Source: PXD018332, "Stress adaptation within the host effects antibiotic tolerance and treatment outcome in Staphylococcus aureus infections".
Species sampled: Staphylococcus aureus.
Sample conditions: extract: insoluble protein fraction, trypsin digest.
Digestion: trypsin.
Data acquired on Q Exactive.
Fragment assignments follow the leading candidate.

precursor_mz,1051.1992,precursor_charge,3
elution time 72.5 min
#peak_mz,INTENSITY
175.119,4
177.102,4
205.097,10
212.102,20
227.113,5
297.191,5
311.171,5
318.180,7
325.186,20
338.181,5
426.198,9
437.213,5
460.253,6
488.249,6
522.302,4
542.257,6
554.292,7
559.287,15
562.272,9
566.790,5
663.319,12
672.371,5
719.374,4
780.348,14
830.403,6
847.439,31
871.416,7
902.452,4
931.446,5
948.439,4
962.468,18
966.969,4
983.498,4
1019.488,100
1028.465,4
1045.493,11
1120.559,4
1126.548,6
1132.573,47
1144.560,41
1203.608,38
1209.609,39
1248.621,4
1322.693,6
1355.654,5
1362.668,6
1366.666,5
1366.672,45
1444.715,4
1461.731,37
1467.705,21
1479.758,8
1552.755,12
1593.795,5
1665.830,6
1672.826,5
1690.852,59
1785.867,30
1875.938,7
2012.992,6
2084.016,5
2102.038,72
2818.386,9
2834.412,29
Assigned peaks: [(175.119, "y1+"), (338.181, "y2+"), (562.272, "y4+"), (663.319, "y5+"), (847.439, "y7+"), (962.468, "y8+"), (1019.488, "y9+"), (1132.573, "y10+"), (566.790, "y10++"), (1203.608, "y11+"), (1366.672, "y12+"), (1479.758, "y13+"), (1593.795, "y14+"), (1690.852, "y15+"), (2834.412, "y25+"), (205.097, "b2+"), (318.180, "b3+"), (1248.621, "b11+"), (1362.668, "b12+"), (1461.731, "b13+"), (1672.826, "b15+"), (1209.609, "b22++"), (1444.715, "b13-NH3+"), (1144.560, "b21-NH3++"), (177.102, "a2+"), (212.102, "PN internal"), (311.171, "PVN internal"), (325.186, "PNI internal"), (426.198, "PVND internal"), (488.249, "PNIY internal"), (554.292, "PVNDK internal"), (559.287, "PNIYA internal"), (672.371, "PNIYAI internal")]
Match: GFIPVNDKFETNVPNIYAIGDIATSHYR (prob. 99%)
Formula: C144H215N37O43
Monoisotopic mass: 3150.5774 Da
Precursor error: -0.5 ppm
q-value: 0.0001
Protein match: Coenzyme A disulfide reductase (cdr, Q99VC0)
Taxon: Staphylococcus aureus
Measured neutral mass: 3150.576 Da